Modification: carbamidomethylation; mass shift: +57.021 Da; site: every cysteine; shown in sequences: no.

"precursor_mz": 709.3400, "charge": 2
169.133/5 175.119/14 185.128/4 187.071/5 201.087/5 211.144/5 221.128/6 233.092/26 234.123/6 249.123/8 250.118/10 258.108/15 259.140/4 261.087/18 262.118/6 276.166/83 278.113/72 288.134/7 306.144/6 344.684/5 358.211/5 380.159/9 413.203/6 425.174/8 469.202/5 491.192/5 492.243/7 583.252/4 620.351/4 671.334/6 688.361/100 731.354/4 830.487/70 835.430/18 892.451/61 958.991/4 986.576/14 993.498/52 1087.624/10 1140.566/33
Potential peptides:
#1 YNFTGFPVTDTR	very strong
Modified residues: none | Elemental formula: C65H92N16O20 | Precursor error: -1.4 ppm | Matched intensity: 73% | Cleavages seen: 8 of 11 | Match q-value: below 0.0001 | Stretches of unproven order: Y1-N2, P7-V8, T9-D10
Peak assignments:
175.119 y1
276.166 y2
492.243 y4
688.361 y6
344.684 y6++
835.430 y7
892.451 y8
993.498 y9
1140.566 y10
278.113 b2
583.252 b5
259.140 y2-NH3
671.334 y6-NH3
261.087 b2-NH3
250.118 a2
221.128 int FT-CO
234.123 int NF-CO
249.123 int FT
262.118 int NF
288.134 int FTG-H2O
306.144 int FTG
413.203 int PVTD

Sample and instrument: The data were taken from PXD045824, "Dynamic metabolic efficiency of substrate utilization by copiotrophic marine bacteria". Species in the dataset: Alteromonas macleodii and Ruegeria pomeroyi DSS-3. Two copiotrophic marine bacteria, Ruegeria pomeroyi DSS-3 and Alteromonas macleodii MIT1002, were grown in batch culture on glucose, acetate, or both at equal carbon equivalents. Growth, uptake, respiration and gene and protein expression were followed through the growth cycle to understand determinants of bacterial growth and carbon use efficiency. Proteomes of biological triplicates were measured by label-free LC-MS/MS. Sample details: strain: DSS-3; material: cells; medium: acetate. The enzyme used for digestion was trypsin. Measurements were performed with Orbitrap Fusion as the instrument.